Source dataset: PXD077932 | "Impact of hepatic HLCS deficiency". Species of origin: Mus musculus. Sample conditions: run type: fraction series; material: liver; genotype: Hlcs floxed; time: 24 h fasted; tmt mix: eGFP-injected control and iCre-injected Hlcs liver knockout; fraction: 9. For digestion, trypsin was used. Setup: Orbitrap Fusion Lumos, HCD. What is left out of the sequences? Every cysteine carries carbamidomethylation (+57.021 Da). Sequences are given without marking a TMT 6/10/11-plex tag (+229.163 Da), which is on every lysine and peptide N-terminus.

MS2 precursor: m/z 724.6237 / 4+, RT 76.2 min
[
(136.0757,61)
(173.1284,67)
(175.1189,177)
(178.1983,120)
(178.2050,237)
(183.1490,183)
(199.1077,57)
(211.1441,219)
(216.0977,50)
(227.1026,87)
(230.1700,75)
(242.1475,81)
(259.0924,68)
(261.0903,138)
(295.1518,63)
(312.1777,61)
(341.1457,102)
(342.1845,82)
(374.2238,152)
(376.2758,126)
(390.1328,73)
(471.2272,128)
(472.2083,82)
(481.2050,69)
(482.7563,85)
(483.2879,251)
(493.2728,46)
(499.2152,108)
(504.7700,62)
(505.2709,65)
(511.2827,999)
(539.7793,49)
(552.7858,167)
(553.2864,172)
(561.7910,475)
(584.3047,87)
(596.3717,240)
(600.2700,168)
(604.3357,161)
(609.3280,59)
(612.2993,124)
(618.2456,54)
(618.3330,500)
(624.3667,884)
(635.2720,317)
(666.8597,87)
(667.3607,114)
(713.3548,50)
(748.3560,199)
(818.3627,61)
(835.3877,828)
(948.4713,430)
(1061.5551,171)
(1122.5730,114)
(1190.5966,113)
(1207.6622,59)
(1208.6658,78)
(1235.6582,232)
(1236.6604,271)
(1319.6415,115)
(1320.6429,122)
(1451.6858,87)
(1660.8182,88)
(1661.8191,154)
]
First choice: GSHIPENTGIPLMEELISIYCHR
ID confidence: secure
Other contenders: none in contention
Elemental formula: C124[13C]4H204N33[15N]O38S2; Calculated monoisotopic mass: 2894.4622 Da; Precursor mass error: +1.2 ppm; Share of listed intensity explained: 89%; Bond coverage: 17 of 22; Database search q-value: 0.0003; Protein match: Acyl-CoA dehydrogenase family member 11 (Acad11, Q80XL6); Protein positions: 272-294; Species: Mus musculus; Neutral mass: 2894.466 Da; Order not shown by the fragments: G1-S2, P5-N7, T8-G9, L12-M13
Interpreted peaks:
ion	m/z
immonium Y	136.0757
y1+	175.1189
IP-CO internal	183.1490
PE-CO internal	199.1077
IP internal	211.1441
NT internal	216.0977
PE internal	227.1026
tag ion	230.1700
EE internal	259.0924
ME internal	261.0903
y2-NH3+	295.1518
y2+	312.1777
PEN internal	341.1457
PLM internal	342.1845
b2+	374.2238
MEE internal	390.1328
PLME internal	471.2272
y3+	472.2083
b7++	482.7563
a3+	483.2879
b3-H2O+	493.2728
PENTG internal	499.2152
b3+	511.2827
b9-H2O++	552.7858
b9-H2O++ 13C	553.2864
b9++	561.7910
a4+	596.3717
PLMEE internal	600.2700
b10-H2O++	609.3280
PENTGI internal	612.2993
y4-NH3+	618.2456
b10++	618.3330
b4+	624.3667
y4+	635.2720
b11++	666.8597
b11++ 13C	667.3607
PLMEEL internal	713.3548
y5+	748.3560
y6-NH3+	818.3627
y6+	835.3877
y7+	948.4713
y8+	1061.5551
b9+	1122.5730
y9+	1190.5966
a10+	1207.6622
a10+ 13C	1208.6658
b10+	1235.6582
b10+ 13C	1236.6604
y10+	1319.6415
y10+ 13C	1320.6429
y13+	1660.8182
y13+ 13C	1661.8191